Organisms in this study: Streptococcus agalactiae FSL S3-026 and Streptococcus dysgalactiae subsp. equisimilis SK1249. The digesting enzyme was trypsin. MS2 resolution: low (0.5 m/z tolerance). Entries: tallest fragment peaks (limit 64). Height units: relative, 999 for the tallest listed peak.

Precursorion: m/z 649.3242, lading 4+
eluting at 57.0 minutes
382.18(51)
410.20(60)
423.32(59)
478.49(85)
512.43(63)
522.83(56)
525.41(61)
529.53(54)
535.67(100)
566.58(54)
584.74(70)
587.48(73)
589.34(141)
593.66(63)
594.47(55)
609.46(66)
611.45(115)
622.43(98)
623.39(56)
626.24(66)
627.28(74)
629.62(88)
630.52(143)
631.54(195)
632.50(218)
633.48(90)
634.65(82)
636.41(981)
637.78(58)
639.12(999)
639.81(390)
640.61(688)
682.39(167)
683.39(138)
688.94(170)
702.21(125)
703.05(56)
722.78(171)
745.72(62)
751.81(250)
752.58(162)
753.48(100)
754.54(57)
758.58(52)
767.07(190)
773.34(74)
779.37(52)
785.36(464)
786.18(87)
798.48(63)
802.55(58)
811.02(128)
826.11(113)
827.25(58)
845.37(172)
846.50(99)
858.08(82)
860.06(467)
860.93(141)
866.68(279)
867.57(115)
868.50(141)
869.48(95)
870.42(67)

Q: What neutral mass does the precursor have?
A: Multiplying (m/z − 1.00728) by 4 gives a neutral mass of 2593.268 Da.

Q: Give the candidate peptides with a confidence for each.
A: QLTSTLGDKFTNDEAQYAVDHLK
Reliability: high

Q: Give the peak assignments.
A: y4 at 512.43, y5 at 611.45, y6 at 682.39, y7 at 845.37, y14^2+ at 826.11, y18^3+ at 688.94, y21^3+ at 785.36, b8-18 at 798.48, y12^2+ or b13-18^2+ at 702.21, y7 isotope at 846.50

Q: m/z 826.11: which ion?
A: m/z 826.11: y14^2+, the last 14 residues (FTNDEAQYAVDHLK), charge 2+.

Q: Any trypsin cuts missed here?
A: After K9; 1 in total.